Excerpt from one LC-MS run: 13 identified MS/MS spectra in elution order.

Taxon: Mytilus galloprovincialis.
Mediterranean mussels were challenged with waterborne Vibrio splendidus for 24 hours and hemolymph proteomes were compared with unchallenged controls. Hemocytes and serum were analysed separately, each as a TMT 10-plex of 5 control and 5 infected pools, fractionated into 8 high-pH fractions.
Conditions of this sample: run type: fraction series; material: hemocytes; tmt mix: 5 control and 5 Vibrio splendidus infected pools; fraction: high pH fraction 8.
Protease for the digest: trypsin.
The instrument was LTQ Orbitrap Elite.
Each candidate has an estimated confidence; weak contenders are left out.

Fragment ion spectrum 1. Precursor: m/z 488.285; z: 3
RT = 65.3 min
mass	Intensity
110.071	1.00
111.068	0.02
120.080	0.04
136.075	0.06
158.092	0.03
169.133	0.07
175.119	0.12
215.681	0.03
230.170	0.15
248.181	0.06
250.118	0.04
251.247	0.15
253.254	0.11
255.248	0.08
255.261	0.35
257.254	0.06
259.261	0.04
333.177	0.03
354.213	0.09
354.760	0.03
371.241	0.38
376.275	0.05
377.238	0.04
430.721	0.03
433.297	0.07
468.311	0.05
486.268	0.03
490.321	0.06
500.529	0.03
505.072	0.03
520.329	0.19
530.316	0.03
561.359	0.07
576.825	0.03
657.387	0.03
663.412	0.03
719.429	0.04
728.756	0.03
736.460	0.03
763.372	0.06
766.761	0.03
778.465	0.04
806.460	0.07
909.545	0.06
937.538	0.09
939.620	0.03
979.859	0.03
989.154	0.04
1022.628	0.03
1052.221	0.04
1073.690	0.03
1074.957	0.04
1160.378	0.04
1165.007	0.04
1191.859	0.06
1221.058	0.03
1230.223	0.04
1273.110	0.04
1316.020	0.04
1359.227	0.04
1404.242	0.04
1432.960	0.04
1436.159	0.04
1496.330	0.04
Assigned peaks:
376.28  y1 +K[+229.1629]
433.30  y2 +G
520.33  y3 +S
657.39  y4 +H
377.24  b1 +[+229.1629]-F
490.32  b2 +L
561.36  b3 +A
719.43  b5 +TG
806.46  b6 +S
778.47  a6
110.07  imm. H
120.08  imm. F
230.17  intact tag
Best hit: [+229.1629]-FLATGSHSGK[+229.1629]
Chance of being right: 0.99
Mods: a TMT 6/10/11-plex tag on the N-terminus and a TMT 6/10/11-plex tag on K10 | Formula: C60[13C]8H109N15[15N]2O18 | Matched intensity: 38% | Bond coverage: 8 of 9 | Precursor neutral mass: 1461.833 Da

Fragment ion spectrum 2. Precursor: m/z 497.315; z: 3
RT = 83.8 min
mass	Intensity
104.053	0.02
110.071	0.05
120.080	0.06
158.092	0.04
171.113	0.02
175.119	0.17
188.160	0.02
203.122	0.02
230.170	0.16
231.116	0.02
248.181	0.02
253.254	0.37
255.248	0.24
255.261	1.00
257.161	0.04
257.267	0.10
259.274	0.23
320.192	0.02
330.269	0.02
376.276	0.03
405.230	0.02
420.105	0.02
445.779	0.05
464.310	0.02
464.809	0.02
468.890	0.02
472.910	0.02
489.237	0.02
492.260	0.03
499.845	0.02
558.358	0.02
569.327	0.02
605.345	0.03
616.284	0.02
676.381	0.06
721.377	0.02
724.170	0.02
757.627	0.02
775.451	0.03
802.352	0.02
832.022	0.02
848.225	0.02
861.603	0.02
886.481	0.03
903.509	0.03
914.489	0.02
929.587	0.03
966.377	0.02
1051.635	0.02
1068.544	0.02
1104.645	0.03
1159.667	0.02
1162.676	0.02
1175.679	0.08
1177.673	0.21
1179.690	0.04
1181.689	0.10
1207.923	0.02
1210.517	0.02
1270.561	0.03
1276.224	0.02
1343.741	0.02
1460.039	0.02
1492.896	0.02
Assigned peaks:
175.12  y1 +R
405.23  y3 +MV
492.26  y4 +S
605.35  y5 +L
676.38  y6 +A
775.45  y7 +V
903.51  y8 +Q
499.85  b5++
158.09  y1-NH3
257.16  y2-NH3
886.48  y8-NH3
104.05  imm. M
230.17  intact tag
Best hit: [+229.1629]-K[+229.1629]QVALSMVR
Chance of being right: 0.90
Mods: a TMT 6/10/11-plex tag on the N-terminus and a TMT 6/10/11-plex tag on K1 | Formula: C60[13C]8H122N16[15N]2O16S | Matched intensity: 17% | Bond coverage: 7 of 8 | Precursor neutral mass: 1488.923 Da

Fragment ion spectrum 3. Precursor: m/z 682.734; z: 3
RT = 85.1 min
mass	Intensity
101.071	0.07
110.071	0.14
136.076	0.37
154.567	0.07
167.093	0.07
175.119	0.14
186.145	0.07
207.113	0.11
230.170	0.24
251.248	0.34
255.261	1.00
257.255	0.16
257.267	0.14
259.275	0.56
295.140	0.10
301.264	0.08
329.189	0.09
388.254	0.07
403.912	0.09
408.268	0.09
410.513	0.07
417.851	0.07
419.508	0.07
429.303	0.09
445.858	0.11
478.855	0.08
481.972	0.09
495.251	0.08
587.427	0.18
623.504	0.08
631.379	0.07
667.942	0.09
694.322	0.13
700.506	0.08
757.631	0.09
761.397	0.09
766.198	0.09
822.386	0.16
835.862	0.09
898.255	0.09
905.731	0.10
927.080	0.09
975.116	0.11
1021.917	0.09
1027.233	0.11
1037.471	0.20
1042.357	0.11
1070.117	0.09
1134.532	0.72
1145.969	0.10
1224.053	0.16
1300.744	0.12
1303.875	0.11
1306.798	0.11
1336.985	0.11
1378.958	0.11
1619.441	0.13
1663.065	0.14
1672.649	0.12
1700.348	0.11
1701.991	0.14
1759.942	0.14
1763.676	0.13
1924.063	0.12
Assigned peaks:
175.12  y1 +R
694.32  y6
822.39  y7 +Q
1037.47  y9 +SQ
1134.53  y10 +P
587.43  b1 +[+229.1629]-K[+229.1629]
700.51  b2 +L
667.94  b8-H2O++
101.07  imm. Q
136.08  imm. Y
230.17  intact tag
Best hit: [+229.1629]-K[+229.1629]LVIPSQQGYGNQR
Chance of being right: 0.99
Mods: a TMT 6/10/11-plex tag on the N-terminus and a TMT 6/10/11-plex tag on K1 | Formula: C85[13C]8H154N24[15N]2O25 | Matched intensity: 25% | Bond coverage: 7 of 13 | Precursor neutral mass: 2045.180 Da

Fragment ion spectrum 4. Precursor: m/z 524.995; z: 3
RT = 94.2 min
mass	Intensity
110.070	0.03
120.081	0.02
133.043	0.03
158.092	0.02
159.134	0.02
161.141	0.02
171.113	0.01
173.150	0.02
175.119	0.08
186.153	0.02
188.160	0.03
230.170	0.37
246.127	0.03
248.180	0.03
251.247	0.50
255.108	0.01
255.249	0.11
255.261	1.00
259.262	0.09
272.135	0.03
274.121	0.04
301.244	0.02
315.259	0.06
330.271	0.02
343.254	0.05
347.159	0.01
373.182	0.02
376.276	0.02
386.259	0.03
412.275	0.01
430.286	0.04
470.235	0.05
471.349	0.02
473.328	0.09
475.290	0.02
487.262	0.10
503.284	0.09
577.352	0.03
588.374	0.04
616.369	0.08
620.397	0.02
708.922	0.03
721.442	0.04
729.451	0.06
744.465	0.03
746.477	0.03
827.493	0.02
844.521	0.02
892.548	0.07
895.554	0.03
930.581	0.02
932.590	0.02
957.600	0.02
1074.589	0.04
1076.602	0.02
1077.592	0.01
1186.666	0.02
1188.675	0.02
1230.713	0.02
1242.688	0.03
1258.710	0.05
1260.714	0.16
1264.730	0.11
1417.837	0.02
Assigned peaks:
175.12  y1 +R
487.26  y4 +PTN
844.52  y5 +K[+229.1629]
957.60  y6 +L
1230.71  y8 +C[+57.0215]L
343.25  b1 +[+229.1629]-I
503.28  b2 +C[+57.0215]
616.37  b3 +L
729.45  b4 +L
158.09  y1-NH3
272.14  y2-NH3
373.18  y3-NH3
470.24  y4-NH3
827.49  y5-NH3
315.26  a1
475.29  a2
588.37  a3
133.04  imm. C(cam)
230.17  intact tag
Best hit: [+229.1629]-IC[+57.0215]LLK[+229.1629]PTNR
Chance of being right: 0.99
Mods: a TMT 6/10/11-plex tag on the N-terminus, carbamidomethylation on C2 and a TMT 6/10/11-plex tag on K5 | Formula: C64[13C]8H127N17[15N]2O17S | Matched intensity: 28% | Bond coverage: 6 of 8 | Precursor neutral mass: 1571.963 Da

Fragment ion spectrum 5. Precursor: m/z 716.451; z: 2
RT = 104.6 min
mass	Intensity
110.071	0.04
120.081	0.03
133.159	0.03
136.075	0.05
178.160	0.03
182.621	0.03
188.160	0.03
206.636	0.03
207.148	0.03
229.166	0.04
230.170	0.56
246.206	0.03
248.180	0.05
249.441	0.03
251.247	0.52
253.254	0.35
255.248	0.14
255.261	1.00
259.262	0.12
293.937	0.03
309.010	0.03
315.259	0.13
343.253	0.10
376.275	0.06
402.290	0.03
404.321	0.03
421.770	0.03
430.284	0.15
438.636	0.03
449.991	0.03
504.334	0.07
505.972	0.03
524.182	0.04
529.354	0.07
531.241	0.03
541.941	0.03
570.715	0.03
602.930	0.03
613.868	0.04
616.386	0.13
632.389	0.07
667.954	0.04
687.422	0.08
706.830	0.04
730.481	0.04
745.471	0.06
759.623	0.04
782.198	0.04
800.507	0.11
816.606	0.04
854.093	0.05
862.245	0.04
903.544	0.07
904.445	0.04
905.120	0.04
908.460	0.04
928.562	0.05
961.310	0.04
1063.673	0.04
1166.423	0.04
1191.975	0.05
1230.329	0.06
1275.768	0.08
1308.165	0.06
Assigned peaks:
376.28  y1 +K[+229.1629]
504.33  y2 +Q
632.39  y3 +Q
745.47  y4 +L
903.54  y6 +SA
343.25  b1 +[+229.1629]-I
430.28  b2 +S
529.35  b3 +V
616.39  b4 +S
687.42  b5 +A
800.51  b6 +L
928.56  b7 +Q
315.26  a1
402.29  a2
230.17  intact tag
Best hit: [+229.1629]-ISVSALQQK[+229.1629]
Chance of being right: 0.99
Mods: a TMT 6/10/11-plex tag on the N-terminus and a TMT 6/10/11-plex tag on K9 | Formula: C58[13C]8H116N14[15N]2O18 | Matched intensity: 31% | Bond coverage: 8 of 8 | Precursor neutral mass: 1430.887 Da

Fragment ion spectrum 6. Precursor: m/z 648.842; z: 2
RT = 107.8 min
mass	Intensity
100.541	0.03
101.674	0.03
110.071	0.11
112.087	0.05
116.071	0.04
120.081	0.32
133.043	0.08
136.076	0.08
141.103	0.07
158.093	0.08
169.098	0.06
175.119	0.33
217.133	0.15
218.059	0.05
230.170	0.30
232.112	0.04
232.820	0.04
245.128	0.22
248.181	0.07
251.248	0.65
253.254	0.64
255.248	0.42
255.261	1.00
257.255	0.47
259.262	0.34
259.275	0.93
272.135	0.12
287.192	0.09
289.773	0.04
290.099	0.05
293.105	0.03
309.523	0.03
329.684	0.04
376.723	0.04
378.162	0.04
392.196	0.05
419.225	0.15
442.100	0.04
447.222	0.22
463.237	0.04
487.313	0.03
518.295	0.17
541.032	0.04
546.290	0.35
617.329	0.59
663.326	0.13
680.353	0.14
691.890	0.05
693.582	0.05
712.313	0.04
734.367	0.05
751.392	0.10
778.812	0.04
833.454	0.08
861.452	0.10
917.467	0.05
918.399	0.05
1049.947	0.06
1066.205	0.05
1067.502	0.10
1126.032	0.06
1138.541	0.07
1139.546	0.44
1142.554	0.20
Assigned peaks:
175.12  y1 +R
680.35  y5
751.39  y6 +A
287.19  b1 +[+229.1629]-G
447.22  b2 +C[+57.0215]
546.29  b3 +V
617.33  b4 +A
861.45  b6 +PF
158.09  y1-NH3
272.14  y2-NH3
663.33  y5-NH3
734.37  y6-NH3
419.23  a2
518.30  a3
833.45  a6
392.20  int PFF
463.24  int APFF
112.09  imm. R-NH3
120.08  imm. F
133.04  imm. C(cam)
230.17  intact tag
Best hit: [+229.1629]-GC[+57.0215]VAPFFNR
Chance of being right: 0.99
Mods: a TMT 6/10/11-plex tag on the N-terminus and carbamidomethylation on C2 | Formula: C56[13C]4H90N15[15N]O14S | Matched intensity: 33% | Bond coverage: 6 of 8 | Precursor neutral mass: 1295.669 Da

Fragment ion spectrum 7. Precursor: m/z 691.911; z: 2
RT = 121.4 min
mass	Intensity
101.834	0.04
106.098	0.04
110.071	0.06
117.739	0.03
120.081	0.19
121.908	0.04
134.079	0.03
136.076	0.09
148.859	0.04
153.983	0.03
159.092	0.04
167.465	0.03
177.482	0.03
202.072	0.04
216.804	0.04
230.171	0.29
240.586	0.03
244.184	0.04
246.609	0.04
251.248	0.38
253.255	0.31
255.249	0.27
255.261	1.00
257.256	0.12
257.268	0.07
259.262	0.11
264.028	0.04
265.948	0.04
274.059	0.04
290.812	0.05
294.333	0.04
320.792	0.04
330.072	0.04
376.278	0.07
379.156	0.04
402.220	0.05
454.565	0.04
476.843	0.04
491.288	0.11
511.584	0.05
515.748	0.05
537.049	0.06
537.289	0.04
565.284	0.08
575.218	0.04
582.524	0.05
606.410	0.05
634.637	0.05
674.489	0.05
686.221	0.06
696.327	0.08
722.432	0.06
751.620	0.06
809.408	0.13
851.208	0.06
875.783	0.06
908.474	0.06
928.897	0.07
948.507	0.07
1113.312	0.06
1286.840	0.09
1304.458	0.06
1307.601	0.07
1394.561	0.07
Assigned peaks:
376.28  y1 +K[+229.1629]
402.22  b2 +[+229.1629]-GD
565.28  b3 +Y
696.33  b4 +M
809.41  b5 +L
908.47  b6 +V
537.29  a3
136.08  imm. Y
230.17  intact tag
Best hit: [+229.1629]-GDYMLVVK[+229.1629]
Chance of being right: 0.90
Mods: a TMT 6/10/11-plex tag on the N-terminus and a TMT 6/10/11-plex tag on K8 | Formula: C58[13C]8H109N11[15N]2O16S | Matched intensity: 16% | Bond coverage: 6 of 7 | Precursor neutral mass: 1381.807 Da

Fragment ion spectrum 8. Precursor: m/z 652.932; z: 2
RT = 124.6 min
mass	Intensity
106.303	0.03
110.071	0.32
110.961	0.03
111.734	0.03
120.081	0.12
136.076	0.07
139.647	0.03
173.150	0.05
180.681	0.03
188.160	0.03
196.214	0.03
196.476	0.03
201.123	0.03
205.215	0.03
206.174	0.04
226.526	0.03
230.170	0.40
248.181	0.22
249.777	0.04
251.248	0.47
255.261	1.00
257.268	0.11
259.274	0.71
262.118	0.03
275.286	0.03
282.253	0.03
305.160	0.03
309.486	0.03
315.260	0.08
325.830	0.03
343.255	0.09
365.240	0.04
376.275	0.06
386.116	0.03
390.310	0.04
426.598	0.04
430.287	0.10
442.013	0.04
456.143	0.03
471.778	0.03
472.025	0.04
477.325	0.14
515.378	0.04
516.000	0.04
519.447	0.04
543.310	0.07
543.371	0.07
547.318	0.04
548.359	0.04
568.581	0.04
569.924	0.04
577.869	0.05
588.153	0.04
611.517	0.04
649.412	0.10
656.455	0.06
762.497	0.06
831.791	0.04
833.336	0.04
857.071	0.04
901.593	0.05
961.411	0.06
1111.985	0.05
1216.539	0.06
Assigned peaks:
376.28  y1 +K[+229.1629]
477.33  y2 +T
548.36  y3 +A
649.41  y4 +T
762.50  y5 +L
343.26  b1 +[+229.1629]-L
430.29  b2 +S
543.37  b3 +I
656.46  b4 +L
315.26  a1
515.38  a3
230.17  intact tag
Best hit: [+229.1629]-LSILTATK[+229.1629]
Chance of being right: 0.90
Mods: a TMT 6/10/11-plex tag on the N-terminus and a TMT 6/10/11-plex tag on K8 | Formula: C54[13C]8H111N11[15N]2O16 | Matched intensity: 21% | Bond coverage: 7 of 7 | Precursor neutral mass: 1303.849 Da

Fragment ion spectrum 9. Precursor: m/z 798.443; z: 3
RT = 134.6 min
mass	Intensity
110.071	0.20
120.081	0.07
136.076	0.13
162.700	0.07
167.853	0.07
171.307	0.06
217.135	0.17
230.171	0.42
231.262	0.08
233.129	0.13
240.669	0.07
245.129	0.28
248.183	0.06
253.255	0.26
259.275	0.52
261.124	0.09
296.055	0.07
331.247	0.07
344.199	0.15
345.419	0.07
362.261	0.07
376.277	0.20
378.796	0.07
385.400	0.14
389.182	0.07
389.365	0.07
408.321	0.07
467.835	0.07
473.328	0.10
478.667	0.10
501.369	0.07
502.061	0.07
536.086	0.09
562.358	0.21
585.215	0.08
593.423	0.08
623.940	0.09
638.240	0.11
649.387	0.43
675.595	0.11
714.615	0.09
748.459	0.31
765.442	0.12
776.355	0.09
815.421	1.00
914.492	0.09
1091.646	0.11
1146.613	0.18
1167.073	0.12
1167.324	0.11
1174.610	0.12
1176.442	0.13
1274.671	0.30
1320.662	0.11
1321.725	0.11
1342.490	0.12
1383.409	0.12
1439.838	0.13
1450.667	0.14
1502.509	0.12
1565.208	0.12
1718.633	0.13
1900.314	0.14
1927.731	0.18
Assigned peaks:
376.28  y1 +K[+229.1629]
562.36  y2 +W
649.39  y3 +S
748.46  y4 +V
1091.65  y7 +PFV
815.42  b5
914.49  b6 +V
1174.61  b8 +PY
1146.61  a8
344.20  int PFV
389.18  int PYQ
120.08  imm. F
136.08  imm. Y
230.17  intact tag
Best hit: [+229.1629]-RGQEDVPYQPFVVSWK[+229.1629]
Chance of being right: 0.99
Mods: a TMT 6/10/11-plex tag on the N-terminus and a TMT 6/10/11-plex tag on K16 | Formula: C106[13C]8H171N25[15N]2O29 | Matched intensity: 37% | Bond coverage: 8 of 15 | Precursor neutral mass: 2392.307 Da

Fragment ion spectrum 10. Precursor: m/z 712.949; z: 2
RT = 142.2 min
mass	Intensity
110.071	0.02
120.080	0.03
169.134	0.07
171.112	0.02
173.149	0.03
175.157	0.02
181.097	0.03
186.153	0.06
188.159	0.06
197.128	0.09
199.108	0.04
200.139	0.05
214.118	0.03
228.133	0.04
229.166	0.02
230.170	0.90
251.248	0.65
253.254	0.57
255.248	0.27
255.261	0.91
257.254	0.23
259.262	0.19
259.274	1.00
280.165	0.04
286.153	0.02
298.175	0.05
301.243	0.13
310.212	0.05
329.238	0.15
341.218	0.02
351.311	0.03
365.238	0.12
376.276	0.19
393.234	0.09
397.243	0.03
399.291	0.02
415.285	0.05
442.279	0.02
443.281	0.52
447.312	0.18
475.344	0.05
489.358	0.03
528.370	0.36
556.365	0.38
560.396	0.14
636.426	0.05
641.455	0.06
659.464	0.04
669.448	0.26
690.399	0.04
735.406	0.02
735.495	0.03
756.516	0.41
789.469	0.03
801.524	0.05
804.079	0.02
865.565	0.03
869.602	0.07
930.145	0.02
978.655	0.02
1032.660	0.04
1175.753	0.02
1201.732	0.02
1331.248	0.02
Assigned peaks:
376.28  y1 +K[+229.1629]
489.36  y2 +L
636.43  y3 +F
735.50  y4 +V
1032.66  y7 +PTV
393.23  b1 +[+229.1629]-Y
690.40  b4 +PTV
789.47  b5 +V
365.24  a1
120.08  imm. F
230.17  intact tag
Best hit: [+229.1629]-YPTVVFLK[+229.1629]
Chance of being right: 0.90
Mods: a TMT 6/10/11-plex tag on the N-terminus and a TMT 6/10/11-plex tag on K8 | Formula: C65[13C]8H115N11[15N]2O15 | Matched intensity: 17% | Bond coverage: 5 of 7 | Precursor neutral mass: 1423.883 Da

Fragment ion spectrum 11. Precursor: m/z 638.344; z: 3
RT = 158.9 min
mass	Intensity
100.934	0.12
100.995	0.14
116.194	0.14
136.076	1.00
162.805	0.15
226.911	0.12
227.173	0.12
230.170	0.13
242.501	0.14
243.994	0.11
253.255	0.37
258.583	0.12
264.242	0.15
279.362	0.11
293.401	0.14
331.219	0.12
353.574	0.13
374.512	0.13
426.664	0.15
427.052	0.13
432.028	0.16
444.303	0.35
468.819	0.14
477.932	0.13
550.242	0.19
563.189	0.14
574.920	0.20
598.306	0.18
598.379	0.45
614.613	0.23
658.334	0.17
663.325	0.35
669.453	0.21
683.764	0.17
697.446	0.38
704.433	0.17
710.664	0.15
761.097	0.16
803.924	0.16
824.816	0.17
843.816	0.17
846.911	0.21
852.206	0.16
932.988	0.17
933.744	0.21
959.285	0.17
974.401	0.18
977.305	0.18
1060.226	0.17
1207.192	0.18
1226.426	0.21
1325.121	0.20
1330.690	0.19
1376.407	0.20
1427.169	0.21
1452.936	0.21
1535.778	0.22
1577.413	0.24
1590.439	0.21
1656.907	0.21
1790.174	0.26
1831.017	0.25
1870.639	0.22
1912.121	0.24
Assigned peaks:
550.24  y4
663.33  y5 +L
658.33  y10++
331.22  b1 +[+229.1629]-T
444.30  b2 +L
598.38  b4 +PG
697.45  b5 +V
669.45  a5
136.08  imm. Y
230.17  intact tag
Best hit: [+229.1629]-TLPGVYNYLLNC[+57.0215]TR
Chance of being right: 0.90
Mods: a TMT 6/10/11-plex tag on the N-terminus and carbamidomethylation on C12 | Formula: C83[13C]4H138N21[15N]O24S | Matched intensity: 26% | Bond coverage: 6 of 13 | Precursor neutral mass: 1912.010 Da

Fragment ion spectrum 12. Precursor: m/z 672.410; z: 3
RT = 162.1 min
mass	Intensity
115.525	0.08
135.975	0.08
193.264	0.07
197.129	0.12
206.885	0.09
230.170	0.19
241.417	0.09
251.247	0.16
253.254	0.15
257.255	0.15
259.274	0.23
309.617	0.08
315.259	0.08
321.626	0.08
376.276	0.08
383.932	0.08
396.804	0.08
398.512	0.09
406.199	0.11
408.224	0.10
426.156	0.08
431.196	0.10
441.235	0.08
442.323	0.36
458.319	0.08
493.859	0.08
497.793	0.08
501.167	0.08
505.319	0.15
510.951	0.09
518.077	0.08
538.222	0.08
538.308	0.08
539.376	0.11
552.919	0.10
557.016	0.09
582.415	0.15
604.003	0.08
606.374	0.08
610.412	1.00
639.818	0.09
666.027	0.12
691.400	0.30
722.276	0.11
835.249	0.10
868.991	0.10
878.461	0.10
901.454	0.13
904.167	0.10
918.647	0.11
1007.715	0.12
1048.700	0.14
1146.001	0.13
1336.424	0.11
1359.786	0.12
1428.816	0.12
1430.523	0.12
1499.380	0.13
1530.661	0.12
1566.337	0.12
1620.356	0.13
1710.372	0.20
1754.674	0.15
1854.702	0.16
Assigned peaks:
376.28  y1 +K[+229.1629]
505.32  y2 +E
691.40  y3 +W
442.32  b2 +[+229.1629]-LV
539.38  b3 +P
610.41  b4 +A
315.26  a1
582.42  a4
408.22  int PPVN
230.17  intact tag
Best hit: [+229.1629]-LVPAPPPPVNIWEK[+229.1629]
Chance of being right: 0.90
Mods: a TMT 6/10/11-plex tag on the N-terminus and a TMT 6/10/11-plex tag on K14 | Formula: C92[13C]8H157N19[15N]2O22 | Matched intensity: 30% | Bond coverage: 6 of 13 | Precursor neutral mass: 2014.208 Da

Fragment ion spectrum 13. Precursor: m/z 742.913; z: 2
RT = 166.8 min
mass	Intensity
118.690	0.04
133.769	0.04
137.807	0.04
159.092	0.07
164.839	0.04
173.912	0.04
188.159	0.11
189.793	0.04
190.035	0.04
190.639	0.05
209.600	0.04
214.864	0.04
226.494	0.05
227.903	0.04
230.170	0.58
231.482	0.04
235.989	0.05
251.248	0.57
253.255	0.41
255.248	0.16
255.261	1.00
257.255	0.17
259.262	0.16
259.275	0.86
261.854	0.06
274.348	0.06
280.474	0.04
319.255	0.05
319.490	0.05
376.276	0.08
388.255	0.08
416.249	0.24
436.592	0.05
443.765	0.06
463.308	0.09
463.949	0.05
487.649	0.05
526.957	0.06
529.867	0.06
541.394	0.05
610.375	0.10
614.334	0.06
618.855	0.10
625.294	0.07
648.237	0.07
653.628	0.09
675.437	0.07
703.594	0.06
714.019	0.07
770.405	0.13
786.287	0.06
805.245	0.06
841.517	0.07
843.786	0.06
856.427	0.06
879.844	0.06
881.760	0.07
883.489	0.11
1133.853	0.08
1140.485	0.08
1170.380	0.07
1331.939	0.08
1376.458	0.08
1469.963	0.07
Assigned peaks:
376.28  y1 +K[+229.1629]
463.31  y2 +S
610.38  y3 +F
770.41  y4 +C[+57.0215]
883.49  y5 +L
416.25  b1 +[+229.1629]-W
388.26  a1
159.09  imm. W
230.17  intact tag
Best hit: [+229.1629]-WWLC[+57.0215]FSK[+229.1629]
Chance of being right: 0.90
Mods: a TMT 6/10/11-plex tag on the N-terminus, carbamidomethylation on C4 and a TMT 6/10/11-plex tag on K7 | Formula: C67[13C]8H107N13[15N]2O14S | Matched intensity: 19% | Bond coverage: 6 of 6 | Precursor neutral mass: 1483.811 Da